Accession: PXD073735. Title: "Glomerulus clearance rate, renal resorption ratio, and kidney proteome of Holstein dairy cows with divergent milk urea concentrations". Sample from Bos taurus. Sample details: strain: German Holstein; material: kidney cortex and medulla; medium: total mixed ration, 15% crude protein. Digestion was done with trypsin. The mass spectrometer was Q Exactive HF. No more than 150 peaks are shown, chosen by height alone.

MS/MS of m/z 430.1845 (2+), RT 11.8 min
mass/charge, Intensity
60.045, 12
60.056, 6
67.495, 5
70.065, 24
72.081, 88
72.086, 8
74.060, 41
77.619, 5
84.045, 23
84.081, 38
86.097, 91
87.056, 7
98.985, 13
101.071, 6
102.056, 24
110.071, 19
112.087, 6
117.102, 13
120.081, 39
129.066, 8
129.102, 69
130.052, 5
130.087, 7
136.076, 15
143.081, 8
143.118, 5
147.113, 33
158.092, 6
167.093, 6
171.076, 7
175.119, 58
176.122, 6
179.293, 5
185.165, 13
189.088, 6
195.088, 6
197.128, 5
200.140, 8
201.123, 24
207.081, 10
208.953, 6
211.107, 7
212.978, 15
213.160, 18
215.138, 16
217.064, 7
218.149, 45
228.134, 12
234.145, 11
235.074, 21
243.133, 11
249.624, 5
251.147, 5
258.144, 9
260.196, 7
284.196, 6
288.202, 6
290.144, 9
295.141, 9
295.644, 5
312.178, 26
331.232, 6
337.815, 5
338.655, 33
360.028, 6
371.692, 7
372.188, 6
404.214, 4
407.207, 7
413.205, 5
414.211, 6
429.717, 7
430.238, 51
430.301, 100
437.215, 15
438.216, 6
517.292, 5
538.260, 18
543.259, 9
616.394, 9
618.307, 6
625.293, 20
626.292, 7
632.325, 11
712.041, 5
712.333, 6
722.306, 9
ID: M(+15.99)SSTFDR
Conf.: confident
Elemental formula: C34H54N10O14S; Calculated monoisotopic mass: 858.3542 Da; Explained intensity: 21%; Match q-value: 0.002; From protein: Myelin expression factor 2 (MYEF2, A0A3Q1LY89); Position in protein: 480-486; Neutral mass: 858.354 Da
Explained peaks: 60.045 S immonium, 74.060 T immonium, 112.087 R-17 immonium, 120.081 F immonium, 158.092 y1-17, 171.076 b2-64, 175.119 y1, 176.122 y1 iso1, 207.081 a2, 217.064 b2-18, 235.074 b2, 290.144 y2, 437.215 y3, 438.216 y3 iso1, 538.260 y4, 625.293 y5, 626.292 y5 iso1, 712.333 y6